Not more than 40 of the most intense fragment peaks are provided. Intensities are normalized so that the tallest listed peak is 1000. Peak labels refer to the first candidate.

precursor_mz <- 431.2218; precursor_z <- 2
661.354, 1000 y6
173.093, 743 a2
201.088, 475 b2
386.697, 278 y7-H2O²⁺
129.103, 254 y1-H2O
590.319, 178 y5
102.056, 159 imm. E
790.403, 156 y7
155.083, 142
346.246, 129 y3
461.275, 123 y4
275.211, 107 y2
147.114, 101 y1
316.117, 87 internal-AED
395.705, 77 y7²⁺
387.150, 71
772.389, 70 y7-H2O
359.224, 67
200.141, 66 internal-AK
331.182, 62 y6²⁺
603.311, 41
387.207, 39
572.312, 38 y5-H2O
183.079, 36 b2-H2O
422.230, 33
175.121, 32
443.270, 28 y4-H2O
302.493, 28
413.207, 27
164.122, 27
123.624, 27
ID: AEAEDAKK (high, 99%)
Mods: none | Formula: C35H60N10O15 | Monoisotopic mass: 860.4240 Da | Intensity explained: 89% | Bonds covered: 7 of 7 | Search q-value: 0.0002 | Source protein: Large ribosomal subunit protein bL12 (rplL, A0A4P6HZR0) | Residues: 110-117 | Stretches of unproven order: none

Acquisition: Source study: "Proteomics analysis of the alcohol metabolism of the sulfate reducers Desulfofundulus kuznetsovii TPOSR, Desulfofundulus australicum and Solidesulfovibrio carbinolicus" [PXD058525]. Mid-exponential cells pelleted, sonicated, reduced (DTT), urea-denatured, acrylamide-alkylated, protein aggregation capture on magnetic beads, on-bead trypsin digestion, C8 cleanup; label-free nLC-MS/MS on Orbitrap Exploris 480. Conditions of this sample: material: cells; genotype: wild type; treatment: electron donor: ethanol; dose: 20 mM; medium: sulfate basal medium with cobalt and vitamin B12; time: mid-exponential phase. Enzymatic digestion was performed using trypsin. Fragment spectra were generated by HCD and measured on Orbitrap Exploris 480.